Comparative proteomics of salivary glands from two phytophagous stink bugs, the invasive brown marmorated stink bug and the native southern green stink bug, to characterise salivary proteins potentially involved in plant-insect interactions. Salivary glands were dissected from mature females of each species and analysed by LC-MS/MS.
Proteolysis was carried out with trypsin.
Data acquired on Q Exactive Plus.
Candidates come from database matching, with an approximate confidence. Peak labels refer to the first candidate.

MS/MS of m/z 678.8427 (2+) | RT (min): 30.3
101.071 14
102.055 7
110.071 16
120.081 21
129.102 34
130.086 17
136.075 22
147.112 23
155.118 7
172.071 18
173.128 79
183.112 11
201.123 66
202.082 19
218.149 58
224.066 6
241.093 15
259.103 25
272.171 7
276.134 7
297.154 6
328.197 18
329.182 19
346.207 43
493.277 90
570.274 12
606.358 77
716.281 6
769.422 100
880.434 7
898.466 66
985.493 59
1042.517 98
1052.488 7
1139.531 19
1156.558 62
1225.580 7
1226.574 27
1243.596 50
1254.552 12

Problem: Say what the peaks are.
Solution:
| m/z | ion |
|---|---|
| 147.112 | y(1) |
| 218.149 | y(2) |
| 346.207 | y(3) |
| 493.277 | y(4) |
| 606.358 | y(5) |
| 769.422 | y(6) |
| 898.466 | y(7) |
| 985.493 | y(8) |
| 1042.517 | y(9) |
| 1156.558 | y(10) |
| 1243.596 | y(11) |
| 201.123 | b(2) |
| 1139.531 | b(10) |
| 129.102 | y(1)-18 |
| 130.086 | y(1)-17 |
| 328.197 | y(3)-18 |
| 329.182 | y(3)-17 |
| 570.274 | y(10)-17(2+) |
| 1225.580 | y(11)-18 |
| 1226.574 | y(11)-17 |
| 183.112 | b(2)-18 |
| 297.154 | b(3)-18 |
| 173.128 | a(2) |
| 172.071 | internal NG |
| 202.082 | internal SN |
| 241.093 | internal SNG-18 |
| 259.103 | internal SNG |
| 276.134 | internal FQ |
| 101.071 | imm Q |
| 102.055 | imm E |
| 120.081 | imm F |
| 136.075 | imm Y |

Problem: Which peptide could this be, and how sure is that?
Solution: LSNGSEYLFQAK (99%)

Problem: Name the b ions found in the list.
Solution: b2 and b10.

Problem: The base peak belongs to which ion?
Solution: For m/z 769.422, the assignment is y(6): the last 6 residues (YLFQAK), charge 1+.